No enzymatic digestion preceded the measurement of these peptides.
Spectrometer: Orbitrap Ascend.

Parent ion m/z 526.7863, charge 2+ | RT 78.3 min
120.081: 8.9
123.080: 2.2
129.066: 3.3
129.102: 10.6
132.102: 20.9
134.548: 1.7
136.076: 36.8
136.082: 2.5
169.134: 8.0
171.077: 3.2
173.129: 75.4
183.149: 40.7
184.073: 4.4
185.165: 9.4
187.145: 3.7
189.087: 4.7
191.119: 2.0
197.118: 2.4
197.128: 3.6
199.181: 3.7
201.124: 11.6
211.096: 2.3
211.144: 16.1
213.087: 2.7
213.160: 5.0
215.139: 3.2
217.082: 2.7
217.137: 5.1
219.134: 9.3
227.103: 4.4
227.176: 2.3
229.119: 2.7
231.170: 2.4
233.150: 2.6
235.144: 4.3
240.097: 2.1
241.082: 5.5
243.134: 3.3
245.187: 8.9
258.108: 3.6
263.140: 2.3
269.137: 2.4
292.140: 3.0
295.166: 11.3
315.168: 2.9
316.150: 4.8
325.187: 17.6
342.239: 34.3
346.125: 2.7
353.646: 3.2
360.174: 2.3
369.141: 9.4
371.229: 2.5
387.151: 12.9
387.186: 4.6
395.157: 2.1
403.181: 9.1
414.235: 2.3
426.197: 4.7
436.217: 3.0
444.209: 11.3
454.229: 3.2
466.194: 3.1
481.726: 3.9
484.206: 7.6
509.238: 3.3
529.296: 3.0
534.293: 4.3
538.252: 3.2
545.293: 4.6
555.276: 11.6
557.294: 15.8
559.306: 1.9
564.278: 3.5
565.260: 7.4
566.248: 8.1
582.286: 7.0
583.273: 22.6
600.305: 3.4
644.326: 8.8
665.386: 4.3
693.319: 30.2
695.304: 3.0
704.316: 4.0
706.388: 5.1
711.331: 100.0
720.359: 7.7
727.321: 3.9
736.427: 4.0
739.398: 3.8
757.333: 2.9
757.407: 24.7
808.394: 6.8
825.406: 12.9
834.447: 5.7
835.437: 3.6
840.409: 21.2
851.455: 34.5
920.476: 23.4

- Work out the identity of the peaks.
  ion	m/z
y1	132.102
y2-H2O	227.176
b2-H2O	240.097
b2-NH3	241.082
y2	245.187
b2	258.108
int. PVQ	325.187
y3	342.239
b3-H2O	369.141
b3	387.151
int. EPVQ	454.229
b4-H2O	466.194
b4	484.206
a5	555.276
b5-H2O	565.260
b5-NH3	566.248
b5	583.273
b6-H2O	693.319
b6	711.331

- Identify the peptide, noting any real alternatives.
  - QEEPVQPLL, 0.99
Probable co-eluting peptide: SLDAKEIYL [z=2] - b2 201.124, y2 295.166, b3 316.150, b4 387.186, b6 644.326, y5 665.386, y6 736.427, b7 757.407, y7 851.455, b8 920.476